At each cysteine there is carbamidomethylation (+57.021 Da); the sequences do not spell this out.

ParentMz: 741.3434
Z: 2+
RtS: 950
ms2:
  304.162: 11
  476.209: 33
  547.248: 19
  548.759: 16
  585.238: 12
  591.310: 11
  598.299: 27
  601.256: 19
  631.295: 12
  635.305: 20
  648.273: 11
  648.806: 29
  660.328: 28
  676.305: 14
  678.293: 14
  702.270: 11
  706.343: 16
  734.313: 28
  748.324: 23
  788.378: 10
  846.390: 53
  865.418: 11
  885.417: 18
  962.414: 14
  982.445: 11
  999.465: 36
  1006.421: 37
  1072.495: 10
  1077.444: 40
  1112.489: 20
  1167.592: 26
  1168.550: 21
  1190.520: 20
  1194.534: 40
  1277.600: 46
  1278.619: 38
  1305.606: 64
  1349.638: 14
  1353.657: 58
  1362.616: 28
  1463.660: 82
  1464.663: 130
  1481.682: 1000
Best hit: KYIDDVFTEGHGT
Assignment confidence: very likely, 90%
Theoretical neutral mass: 1480.6834 Da
Share of listed intensity explained: 57%
Bonds covered: 9 of 12
Cleavage: one end was not made by the enzyme
Stretches of unproven order: K1-Y2, T8-G10
Labelled peaks: y6 (601.26) | b5 (635.31) | y7 (748.32) | y9 (962.41) | y10 (1077.44) | b10 (1168.55) | y11 (1190.52) | b11 (1305.61) | b12 (1362.62) | precursor (1481.68)

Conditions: Cleaved with trypsin. For these measurements the instrument was timsTOF Pro.